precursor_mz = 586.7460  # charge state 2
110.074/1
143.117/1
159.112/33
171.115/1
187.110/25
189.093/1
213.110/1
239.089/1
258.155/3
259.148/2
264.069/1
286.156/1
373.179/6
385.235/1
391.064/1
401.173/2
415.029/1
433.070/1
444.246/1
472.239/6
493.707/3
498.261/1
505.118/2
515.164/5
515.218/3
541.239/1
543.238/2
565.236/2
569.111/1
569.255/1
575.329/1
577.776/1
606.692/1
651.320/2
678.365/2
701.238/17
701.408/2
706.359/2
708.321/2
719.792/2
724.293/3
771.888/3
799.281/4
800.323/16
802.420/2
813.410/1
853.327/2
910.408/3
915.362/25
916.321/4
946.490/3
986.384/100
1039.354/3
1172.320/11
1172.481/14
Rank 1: SVADVWDHED - 99%
Modified residues: none; Calculated monoisotopic mass: 1171.4782 Da; Intensity explained: 71%; Precursor neutral mass: 1171.477 Da
Identified fragments:
515.164: y4
800.323: y6
915.362: y7
986.384: y8
543.238: y9++
187.110: b2
373.179: b4
472.239: b5
910.408: b8
159.112: a2
444.246: a5
1172.481: prec
143.117: internal VA-CO
171.115: internal VA
286.156: internal VW
110.074: imm(H)

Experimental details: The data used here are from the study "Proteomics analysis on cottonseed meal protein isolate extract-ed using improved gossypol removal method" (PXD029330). Material from Gossypium hirsutum was analysed. The sample: material: cottonseed meal protein isolate; treatment: gossypol removal (phosphoric acid in ethanol). Protease for the digest: trypsin. The data come from TripleTOF 6600.